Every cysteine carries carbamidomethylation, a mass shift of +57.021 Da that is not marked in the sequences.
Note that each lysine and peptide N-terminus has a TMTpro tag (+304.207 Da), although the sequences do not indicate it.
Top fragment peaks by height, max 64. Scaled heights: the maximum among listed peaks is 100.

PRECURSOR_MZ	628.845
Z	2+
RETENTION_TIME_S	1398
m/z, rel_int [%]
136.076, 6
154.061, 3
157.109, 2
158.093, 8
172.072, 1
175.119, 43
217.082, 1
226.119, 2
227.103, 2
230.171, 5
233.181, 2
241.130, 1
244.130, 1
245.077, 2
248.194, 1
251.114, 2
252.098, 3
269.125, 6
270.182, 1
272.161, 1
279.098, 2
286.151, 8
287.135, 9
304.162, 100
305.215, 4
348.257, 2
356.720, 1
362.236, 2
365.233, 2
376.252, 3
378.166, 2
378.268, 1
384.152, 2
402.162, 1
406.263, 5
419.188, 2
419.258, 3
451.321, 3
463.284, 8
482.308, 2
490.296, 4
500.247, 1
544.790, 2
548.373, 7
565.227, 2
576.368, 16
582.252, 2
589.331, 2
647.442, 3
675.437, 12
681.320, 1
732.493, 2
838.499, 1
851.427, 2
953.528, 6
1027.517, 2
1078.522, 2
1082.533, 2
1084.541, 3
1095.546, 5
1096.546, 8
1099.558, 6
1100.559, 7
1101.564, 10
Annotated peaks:
mz,ion
175.119,y1
304.162,y2
419.188,y3
582.252,y4
681.320,y5
851.427,y7
406.263,b1
463.284,b2
576.368,b3
675.437,b4
838.499,b5
953.528,b6
157.109,y1-H2O
158.093,y1-NH3
286.151,y2-H2O
287.135,y2-NH3
402.162,y3-NH3
565.227,y4-NH3
378.268,a1
548.373,a3
647.442,a4
217.082,internal DE-CO
245.077,internal DE
270.182,internal GLV
279.098,internal YD
378.166,internal VYD
136.076,imm Y
305.215,tag ion
Peptide call: TGLVYDER (almost certain)
Calculated mass: 1255.6733 Da
Explained intensity: 71%
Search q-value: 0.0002
From protein: Protein deacetylase HDAC6 (Hdac6, A0A8I6GM68)
Taxon: Rattus norvegicus
Precursor neutral mass: 1255.675 Da
Residues whose order the peaks leave open: none

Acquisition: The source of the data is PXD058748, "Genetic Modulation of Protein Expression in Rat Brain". Species sampled: Rattus norvegicus. Experimental condition: material: whole brain. Protease for the digest: trypsin. MS instrument: Orbitrap Fusion | fragmentation: HCD.